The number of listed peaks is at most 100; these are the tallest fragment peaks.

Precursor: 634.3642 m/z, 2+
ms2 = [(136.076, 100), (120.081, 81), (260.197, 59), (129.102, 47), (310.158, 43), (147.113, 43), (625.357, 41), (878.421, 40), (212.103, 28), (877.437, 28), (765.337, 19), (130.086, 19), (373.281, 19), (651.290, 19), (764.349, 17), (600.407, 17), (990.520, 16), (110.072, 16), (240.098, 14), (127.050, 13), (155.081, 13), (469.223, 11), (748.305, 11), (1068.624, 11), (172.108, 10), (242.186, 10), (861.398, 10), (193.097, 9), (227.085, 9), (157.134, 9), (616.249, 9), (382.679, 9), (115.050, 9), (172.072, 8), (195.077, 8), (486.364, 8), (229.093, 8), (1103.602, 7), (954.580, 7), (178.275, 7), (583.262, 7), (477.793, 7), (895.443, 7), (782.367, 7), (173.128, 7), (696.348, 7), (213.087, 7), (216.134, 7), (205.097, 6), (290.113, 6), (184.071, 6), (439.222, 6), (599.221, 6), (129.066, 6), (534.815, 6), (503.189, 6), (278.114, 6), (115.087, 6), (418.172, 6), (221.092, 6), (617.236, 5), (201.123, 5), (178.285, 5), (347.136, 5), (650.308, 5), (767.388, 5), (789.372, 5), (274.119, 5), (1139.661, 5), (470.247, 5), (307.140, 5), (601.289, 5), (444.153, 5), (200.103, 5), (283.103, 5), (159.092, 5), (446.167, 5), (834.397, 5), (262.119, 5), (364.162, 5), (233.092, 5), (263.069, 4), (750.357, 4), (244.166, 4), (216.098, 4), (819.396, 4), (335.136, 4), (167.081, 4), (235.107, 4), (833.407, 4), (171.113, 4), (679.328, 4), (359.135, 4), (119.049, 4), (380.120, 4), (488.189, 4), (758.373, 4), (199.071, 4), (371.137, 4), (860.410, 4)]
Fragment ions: {"147.113": "y1 +K", "260.197": "y2 +L", "373.281": "y3 +I", "486.364": "y4 +L", "600.407": "y5 +N", "954.580": "y6 +K[+226.0776]", "477.793": "y6^2+", "1068.624": "y7 +N", "534.815": "y7^2+", "1139.661": "y8 +A", "200.103": "b2 +QA", "782.367": "b5 +NK[+226.0776]N", "895.443": "b6 +L", "129.102": "y1-H2O", "130.086": "y1-NH3", "242.186": "y2-H2O", "650.308": "b4-H2O", "651.290": "b4-NH3", "764.349": "b5-H2O", "765.337": "b5-NH3", "382.679": "b5-H2O^2+", "877.437": "b6-H2O", "878.421": "b6-NH3", "439.222": "b6-H2O^2+", "990.520": "b7-H2O", "1103.602": "b8-H2O", "172.108": "a2", "625.357": "precursor-H2O^2+", "583.262": "internal NK[+226.0776]N", "696.348": "internal NK[+226.0776]NL"}
Interpretation: QANK[+226.0776]NLILK
ID confidence: 0.90
Molecular formula: C56H98N16O15S
Calculated monoisotopic mass: 1266.7118 Da
Bonds covered: 8 of 8
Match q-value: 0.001
Order not shown by the fragments: none

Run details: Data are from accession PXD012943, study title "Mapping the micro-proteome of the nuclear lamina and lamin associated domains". The sample is from Mus musculus. Digestion: trypsin. Acquisition details: instrument LTQ Orbitrap, fragmentation HCD.